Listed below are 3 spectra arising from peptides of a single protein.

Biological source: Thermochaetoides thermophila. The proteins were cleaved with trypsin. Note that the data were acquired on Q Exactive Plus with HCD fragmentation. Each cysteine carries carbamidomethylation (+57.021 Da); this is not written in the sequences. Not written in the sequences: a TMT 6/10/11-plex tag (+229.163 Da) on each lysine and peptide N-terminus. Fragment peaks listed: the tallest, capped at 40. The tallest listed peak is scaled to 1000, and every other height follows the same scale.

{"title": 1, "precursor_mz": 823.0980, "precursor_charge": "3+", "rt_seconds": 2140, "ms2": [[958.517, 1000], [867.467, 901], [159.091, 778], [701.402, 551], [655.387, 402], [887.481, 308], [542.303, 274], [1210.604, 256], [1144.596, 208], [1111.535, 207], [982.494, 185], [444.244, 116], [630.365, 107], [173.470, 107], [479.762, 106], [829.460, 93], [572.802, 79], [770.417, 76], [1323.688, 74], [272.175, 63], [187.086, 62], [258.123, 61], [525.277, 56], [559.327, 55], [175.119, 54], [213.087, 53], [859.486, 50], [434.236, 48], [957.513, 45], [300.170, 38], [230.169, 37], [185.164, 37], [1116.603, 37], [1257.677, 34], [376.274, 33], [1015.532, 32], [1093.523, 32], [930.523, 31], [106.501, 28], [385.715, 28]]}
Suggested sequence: SLEAAWAWIVEDPDLPAAQR (99%)
Assignments:
  159.091 W immonium
  175.119 y1
  213.087 int(DP)
  230.169 intact tag
  258.123 int(AW)
  272.175 int(WI-28)
  300.170 int(WI)
  385.715 y7^2+
  434.236 y8^2+
  525.277 y5-17
  542.303 y5
  559.327 b3
  630.365 b4
  655.387 y6
  701.402 b5
  770.417 y7
  859.486 a6
  867.467 y8
  887.481 b6
  930.523 a7
  958.517 b7
  982.494 y9
  1093.523 y10-18
  1111.535 y10
  1116.603 a8
  1144.596 b8
  1210.604 y11
  1257.677 b9
  1323.688 y12

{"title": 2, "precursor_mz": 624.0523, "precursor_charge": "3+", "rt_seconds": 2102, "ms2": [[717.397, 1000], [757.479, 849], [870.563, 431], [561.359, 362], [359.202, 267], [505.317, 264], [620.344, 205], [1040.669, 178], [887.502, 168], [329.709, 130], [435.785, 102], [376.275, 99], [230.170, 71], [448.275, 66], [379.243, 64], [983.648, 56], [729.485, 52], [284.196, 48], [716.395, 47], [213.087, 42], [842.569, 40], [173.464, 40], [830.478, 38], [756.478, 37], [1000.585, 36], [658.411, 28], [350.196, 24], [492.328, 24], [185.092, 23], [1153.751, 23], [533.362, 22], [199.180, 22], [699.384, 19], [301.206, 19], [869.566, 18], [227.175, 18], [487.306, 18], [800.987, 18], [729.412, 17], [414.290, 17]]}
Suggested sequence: AFLPVILGLPDEK (99%)
Assignments:
  185.092 int(PD-28)
  199.180 int(IL-28)
  213.087 int(PD)
  227.175 int(IL)
  230.170 intact tag
  284.196 int(ILG)
  301.206 b1
  350.196 y4-18^2+
  359.202 y4^2+
  376.275 y1
  448.275 b2
  487.306 y2-18
  505.317 y2
  533.362 a3
  561.359 b3
  620.344 y3
  658.411 b4
  699.384 y4-18
  717.397 y4
  729.485 a5
  757.479 b5
  830.478 y5
  842.569 a6
  870.563 b6
  887.502 y6
  983.648 b7
  1000.585 y7
  1040.669 b8
  1153.751 b9

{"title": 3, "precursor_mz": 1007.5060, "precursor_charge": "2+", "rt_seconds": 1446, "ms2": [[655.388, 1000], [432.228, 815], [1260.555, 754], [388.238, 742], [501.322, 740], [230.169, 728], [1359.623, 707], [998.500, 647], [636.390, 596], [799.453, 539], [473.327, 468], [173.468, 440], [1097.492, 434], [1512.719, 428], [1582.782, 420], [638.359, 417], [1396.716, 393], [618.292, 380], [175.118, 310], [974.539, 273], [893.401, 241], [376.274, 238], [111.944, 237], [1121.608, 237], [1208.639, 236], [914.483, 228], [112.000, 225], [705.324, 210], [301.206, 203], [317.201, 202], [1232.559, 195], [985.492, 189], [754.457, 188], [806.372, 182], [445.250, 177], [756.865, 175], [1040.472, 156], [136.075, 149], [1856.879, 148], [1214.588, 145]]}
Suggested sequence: SDGESTSFGYVPLGVNR (99%)
Assignments:
  136.075 Y immonium
  175.118 y1
  230.169 intact tag
  317.201 b1
  432.228 b2
  445.250 y4
  618.292 b4
  638.359 y6-17
  655.388 y6
  705.324 b5
  754.457 y7
  806.372 b6
  893.401 b7
  974.539 y9
  998.500 precursor-18^2+
  1040.472 b8
  1097.492 b9
  1121.608 y10
  1208.639 y11
  1232.559 a10
  1260.555 b10
  1359.623 b11
  1396.716 y13
  1582.782 y15

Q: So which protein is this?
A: General negative regulator of transcription subunit 1 (CTHT_0042750, G0SAL9, Chaetomium thermophilum).